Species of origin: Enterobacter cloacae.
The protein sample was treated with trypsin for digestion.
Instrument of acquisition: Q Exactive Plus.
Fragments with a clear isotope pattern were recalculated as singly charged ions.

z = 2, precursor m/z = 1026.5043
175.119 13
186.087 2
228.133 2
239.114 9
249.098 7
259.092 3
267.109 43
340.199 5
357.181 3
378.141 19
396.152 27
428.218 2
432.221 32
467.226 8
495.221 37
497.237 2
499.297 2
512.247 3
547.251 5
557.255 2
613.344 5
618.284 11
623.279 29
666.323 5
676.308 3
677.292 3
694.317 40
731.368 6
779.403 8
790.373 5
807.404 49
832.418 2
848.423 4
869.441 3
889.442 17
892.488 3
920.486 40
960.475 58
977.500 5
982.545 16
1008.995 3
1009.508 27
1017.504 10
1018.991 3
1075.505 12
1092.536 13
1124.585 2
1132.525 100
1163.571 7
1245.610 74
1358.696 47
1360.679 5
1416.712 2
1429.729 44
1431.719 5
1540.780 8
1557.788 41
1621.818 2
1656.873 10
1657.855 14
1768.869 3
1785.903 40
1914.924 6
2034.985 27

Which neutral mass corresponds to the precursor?
2050.994 Da, the result of (m/z minus 1.00728) times 2.

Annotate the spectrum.
mz,ion
175.119,y1
432.221,y3
547.251,y4
618.284,y5
731.368,y6
832.418,y7
889.442,y8
960.475,y9
1075.505,y10
1132.525,y11
1245.610,y12
1358.696,y13
1429.729,y14
1557.788,y15
779.403,y15++
1656.873,y16
1785.903,y17
267.109,b2
396.152,b3
495.221,b4
623.279,b5
694.317,b6
807.404,b7
920.486,b8
977.500,b9
1092.536,b10
1163.571,b11
1768.869,y17-NH3
249.098,b2-H2O
378.141,b3-H2O
676.308,b6-H2O
677.292,b6-NH3
790.373,b7-NH3
1416.712,b14-H2O
239.114,a2
467.226,a4
666.323,a6
892.488,a8
1017.504,prec-H2O++
228.133,int. VQ
259.092,int. EE
357.181,int. EVQ
428.218,int. EVQA

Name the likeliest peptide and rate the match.
HEEVQALLGDAGTIADQER [0.99]

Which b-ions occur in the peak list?
b2, b3, b4, b5, b6, b7, b8, b9, b10 and b11.

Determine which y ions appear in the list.
y1, y3, y4, y5, y6, y7, y8, y9, y10, y11, y12, y13, y14, y15, y16 and y17.

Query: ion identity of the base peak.
At m/z 1132.525: y11, corresponding to the last 11 residues (GDAGTIADQER), charge 1+.